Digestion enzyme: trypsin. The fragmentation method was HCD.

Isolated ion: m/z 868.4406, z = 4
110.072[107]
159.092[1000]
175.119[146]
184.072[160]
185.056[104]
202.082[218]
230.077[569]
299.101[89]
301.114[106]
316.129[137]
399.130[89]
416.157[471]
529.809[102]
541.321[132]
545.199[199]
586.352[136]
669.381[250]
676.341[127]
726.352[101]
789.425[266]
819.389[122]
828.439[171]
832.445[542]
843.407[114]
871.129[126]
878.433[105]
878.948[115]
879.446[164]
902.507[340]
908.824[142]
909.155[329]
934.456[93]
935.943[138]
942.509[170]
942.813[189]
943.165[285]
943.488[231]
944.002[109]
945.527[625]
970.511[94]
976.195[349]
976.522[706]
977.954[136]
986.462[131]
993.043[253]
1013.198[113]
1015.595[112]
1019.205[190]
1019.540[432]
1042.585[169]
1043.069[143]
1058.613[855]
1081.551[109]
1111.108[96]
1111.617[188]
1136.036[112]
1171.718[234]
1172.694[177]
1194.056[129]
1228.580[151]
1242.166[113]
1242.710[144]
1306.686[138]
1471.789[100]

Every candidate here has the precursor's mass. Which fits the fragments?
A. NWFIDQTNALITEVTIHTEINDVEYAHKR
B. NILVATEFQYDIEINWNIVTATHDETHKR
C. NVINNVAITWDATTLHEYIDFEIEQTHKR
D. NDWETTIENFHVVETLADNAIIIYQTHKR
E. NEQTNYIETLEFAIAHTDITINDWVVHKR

Chosen: D (NDWETTIENFHVVETLADNAIIIYQTHKR). The b and y ions that match come to 1 for A, 2 for B, 4 for C, 20 for D and 1 for E.

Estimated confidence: confident
Fragment annotation: imm(H) = 110.072 | imm(W) = 159.092 | y1 = 175.119 | a2 = 202.082 | b2 = 230.077 | internal ADN = 301.114 | internal WE = 316.129 | b3-NH3 = 399.130 | b3 = 416.157 | y8++ = 529.809 | y4 = 541.321 | b4 = 545.199 | y9++ = 586.352 | y5 = 669.381 | y6 = 832.445 | y22+++ = 871.129 | y23+++ = 908.824 | y23+++ iso1 = 909.155 | y24+++ = 942.509 | y7 = 945.527 | y25+++ = 976.195 | y25+++ iso1 = 976.522 | y17++ = 993.043 | y26+++ = 1019.205 | y26+++ iso1 = 1019.540 | y18++ = 1042.585 | y8 = 1058.613 | y19++ = 1111.108 | y19++ iso1 = 1111.617 | y12 = 1471.789